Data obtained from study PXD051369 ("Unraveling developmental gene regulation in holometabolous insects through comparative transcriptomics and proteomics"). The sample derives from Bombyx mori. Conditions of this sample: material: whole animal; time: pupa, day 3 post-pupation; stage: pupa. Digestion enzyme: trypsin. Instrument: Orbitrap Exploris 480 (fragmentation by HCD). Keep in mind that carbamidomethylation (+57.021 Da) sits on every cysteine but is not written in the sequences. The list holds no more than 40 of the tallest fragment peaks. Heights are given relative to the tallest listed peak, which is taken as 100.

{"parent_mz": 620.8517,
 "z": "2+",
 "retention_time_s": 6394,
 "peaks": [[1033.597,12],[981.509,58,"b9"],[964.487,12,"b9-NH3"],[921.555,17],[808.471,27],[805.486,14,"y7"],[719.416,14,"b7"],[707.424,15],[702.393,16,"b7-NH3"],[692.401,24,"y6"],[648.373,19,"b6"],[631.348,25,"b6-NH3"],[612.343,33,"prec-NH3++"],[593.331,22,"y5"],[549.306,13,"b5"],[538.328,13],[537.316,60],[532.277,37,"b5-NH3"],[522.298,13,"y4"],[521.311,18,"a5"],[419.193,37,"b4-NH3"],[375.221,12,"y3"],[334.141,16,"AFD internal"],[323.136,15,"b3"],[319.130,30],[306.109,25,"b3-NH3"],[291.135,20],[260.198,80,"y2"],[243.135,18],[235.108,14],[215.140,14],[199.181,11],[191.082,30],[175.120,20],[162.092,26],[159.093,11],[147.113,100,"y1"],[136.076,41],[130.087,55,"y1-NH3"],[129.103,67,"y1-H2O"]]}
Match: KGDLLVAFDIK, carrying a sodium ion in place of a proton (+21.982 Da) at an undetermined site
Probability correct: 0.90
Measured neutral mass: 1239.689 Da